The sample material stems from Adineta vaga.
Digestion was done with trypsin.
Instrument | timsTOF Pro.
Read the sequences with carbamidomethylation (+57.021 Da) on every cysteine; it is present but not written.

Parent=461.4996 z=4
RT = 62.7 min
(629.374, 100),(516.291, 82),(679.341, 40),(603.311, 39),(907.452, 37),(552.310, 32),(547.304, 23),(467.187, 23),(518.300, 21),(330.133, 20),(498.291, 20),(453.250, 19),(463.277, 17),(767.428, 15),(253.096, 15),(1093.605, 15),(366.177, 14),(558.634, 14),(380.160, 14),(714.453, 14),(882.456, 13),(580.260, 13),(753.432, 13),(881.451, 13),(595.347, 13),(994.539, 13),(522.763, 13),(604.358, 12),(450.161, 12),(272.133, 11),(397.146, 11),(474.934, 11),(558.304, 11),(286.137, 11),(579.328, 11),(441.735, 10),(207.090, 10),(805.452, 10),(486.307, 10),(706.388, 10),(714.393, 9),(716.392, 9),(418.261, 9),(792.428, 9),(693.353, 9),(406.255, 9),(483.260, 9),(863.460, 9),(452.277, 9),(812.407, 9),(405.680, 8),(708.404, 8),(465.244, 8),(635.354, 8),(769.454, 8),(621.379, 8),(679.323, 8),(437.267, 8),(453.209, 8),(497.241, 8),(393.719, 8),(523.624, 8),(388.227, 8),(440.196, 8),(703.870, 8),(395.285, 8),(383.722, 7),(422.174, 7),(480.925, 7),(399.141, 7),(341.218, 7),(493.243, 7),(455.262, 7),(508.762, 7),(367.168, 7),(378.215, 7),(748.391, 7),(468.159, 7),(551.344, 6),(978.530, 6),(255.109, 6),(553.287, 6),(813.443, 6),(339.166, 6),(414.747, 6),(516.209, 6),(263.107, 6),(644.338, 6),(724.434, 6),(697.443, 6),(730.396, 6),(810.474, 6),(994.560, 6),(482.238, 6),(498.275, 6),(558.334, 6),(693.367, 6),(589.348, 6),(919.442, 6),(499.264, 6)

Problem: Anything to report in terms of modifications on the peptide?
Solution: Negative.

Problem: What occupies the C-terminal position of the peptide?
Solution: R (arginine).

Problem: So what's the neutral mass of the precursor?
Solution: 1841.969 Da, found by subtracting 1.00728 from the m/z and multiplying the difference by 4.

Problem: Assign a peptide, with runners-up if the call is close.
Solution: GLDVDHLVIDHIQVNR, probability 0.99

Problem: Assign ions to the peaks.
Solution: 388.227 y3 | 516.291 y4 | 629.374 y5 | 383.722 y6 2+ | 881.451 y7 | 994.539 y8 | 1093.605 y9 | 547.304 y9 2+ | 558.304 y14 3+ | 286.137 b3 | 272.133 y2-NH3 | 498.275 y4-H2O | 499.264 y4-NH3 | 863.460 y7-H2O | 595.347 y10-NH3 2+ | 341.218 IQV internal | 366.177 DHL internal | 455.262 IQVN internal | 465.244 VDHL internal | 467.187 DVDH internal | 558.634 y14 3+ isotope | 882.456 y7 isotope

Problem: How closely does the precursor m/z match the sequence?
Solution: m/z calculated: 461.5010. Resulting error: -3.0 ppm.

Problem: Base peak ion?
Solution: The peak at m/z 629.374 is the ion y5, which here means the last 5 residues (IQVNR), charge 1+.

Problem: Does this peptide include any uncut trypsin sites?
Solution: Count: 0.